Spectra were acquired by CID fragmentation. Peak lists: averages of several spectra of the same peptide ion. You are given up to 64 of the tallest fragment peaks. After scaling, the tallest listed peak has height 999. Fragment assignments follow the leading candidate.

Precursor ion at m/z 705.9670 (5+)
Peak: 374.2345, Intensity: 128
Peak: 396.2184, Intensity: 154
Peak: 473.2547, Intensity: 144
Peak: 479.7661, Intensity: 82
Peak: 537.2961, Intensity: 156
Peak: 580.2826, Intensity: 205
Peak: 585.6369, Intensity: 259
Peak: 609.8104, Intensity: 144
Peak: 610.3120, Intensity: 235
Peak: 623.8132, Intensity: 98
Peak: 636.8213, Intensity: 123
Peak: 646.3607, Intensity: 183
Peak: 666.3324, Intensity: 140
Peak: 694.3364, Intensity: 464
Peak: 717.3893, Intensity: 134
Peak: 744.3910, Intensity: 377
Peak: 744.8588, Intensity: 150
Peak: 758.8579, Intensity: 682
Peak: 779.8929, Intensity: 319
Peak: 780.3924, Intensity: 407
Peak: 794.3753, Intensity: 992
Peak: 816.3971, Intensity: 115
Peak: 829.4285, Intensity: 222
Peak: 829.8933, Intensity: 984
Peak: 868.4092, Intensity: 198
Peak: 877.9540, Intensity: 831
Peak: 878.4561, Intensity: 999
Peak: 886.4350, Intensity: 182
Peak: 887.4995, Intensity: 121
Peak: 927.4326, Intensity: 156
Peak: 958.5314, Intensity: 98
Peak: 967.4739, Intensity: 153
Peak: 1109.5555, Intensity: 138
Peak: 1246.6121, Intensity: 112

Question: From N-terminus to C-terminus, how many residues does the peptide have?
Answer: 33 residues long.

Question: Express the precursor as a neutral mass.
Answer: The m/z less the proton mass (1.00728), all multiplied by 5, is 3524.799 Da.

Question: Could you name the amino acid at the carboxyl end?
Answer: K, that is, lysine.

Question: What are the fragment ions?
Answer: 374.2345 (y3) | 537.2961 (y4) | 666.3324 (y5) | 868.4092 (y7) | 967.4739 (y8) | 1109.5555 (y10) | 1246.6121 (y11) | 623.8132 (y11 2+) | 779.8929 (y15 2+) | 829.4285 (y16 2+) | 877.9540 (y17 2+) | 585.6369 (y17 3+) | 473.2547 (b4) | 610.3120 (b5) | 580.2826 (b10 2+) | 636.8213 (b11 2+) | 694.3364 (b12 2+) | 758.8579 (b13 2+) | 829.8933 (b15 2+) | 886.4350 (b16 2+) | 396.2184 (internal PVGAA) | 780.3924 (y15 2+ isotope) | 878.4561 (y17 2+ isotope)

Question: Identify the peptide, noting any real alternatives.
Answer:
1. VHHVHSPHLDIDEAALPVGAALHAAVAMEYLNK 0.99

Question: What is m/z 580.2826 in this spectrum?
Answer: m/z 580.2826, ion b10 2+, the first 10 residues (VHHVHSPHLD), charge 2+.

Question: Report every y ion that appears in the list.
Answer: y3, y4, y5, y7, y8, y10, y11, y15, y16 and y17.

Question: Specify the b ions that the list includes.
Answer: b4, b5, b10, b11, b12, b13, b15 and b16.